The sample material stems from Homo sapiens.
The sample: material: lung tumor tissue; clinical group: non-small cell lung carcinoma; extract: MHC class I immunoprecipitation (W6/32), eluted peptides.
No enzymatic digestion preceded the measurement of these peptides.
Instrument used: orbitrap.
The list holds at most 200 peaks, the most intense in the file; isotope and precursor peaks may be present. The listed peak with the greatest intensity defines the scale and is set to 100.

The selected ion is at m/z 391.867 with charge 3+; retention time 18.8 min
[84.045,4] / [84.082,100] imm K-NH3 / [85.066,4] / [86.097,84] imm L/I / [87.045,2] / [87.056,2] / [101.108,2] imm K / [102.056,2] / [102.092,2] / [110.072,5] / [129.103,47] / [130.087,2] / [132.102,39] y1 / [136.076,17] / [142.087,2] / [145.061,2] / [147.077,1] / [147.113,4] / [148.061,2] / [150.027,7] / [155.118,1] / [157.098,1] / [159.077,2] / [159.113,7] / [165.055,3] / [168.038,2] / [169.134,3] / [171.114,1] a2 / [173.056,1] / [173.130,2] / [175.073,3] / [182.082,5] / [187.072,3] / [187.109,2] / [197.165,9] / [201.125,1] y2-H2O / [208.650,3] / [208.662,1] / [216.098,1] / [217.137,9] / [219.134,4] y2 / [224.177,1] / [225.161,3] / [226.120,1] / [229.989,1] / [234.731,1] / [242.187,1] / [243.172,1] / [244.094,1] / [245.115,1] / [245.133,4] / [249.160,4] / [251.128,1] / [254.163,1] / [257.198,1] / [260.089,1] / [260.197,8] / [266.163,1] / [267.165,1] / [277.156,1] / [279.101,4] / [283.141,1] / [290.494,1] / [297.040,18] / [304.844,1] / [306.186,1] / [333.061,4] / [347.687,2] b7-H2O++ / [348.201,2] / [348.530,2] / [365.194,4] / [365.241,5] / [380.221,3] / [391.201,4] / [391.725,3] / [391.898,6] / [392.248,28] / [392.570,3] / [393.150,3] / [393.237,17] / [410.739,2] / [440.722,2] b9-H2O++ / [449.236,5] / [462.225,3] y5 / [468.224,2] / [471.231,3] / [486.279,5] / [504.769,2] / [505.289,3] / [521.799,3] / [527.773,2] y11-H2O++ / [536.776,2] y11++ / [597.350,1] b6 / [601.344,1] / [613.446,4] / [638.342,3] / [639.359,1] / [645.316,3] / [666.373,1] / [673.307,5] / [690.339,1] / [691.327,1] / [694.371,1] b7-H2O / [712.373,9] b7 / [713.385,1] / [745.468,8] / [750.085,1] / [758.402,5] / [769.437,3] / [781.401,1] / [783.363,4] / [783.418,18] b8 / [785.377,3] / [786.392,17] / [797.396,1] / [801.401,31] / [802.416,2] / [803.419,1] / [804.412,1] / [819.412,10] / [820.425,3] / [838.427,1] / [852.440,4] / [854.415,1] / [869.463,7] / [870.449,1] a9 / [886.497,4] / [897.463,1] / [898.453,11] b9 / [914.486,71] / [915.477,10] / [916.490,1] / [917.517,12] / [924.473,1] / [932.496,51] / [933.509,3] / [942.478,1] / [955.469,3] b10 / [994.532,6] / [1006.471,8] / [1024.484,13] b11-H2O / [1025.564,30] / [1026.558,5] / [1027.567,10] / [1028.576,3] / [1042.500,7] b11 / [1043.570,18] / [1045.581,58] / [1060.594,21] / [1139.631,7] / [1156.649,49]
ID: TPRGGKDADGSL [99%]
PTMs: none | Protein match: Fibronectin type III domain-containing protein 1 (FNDC1, Q4ZHG4) | Measured neutral mass: 1172.579 Da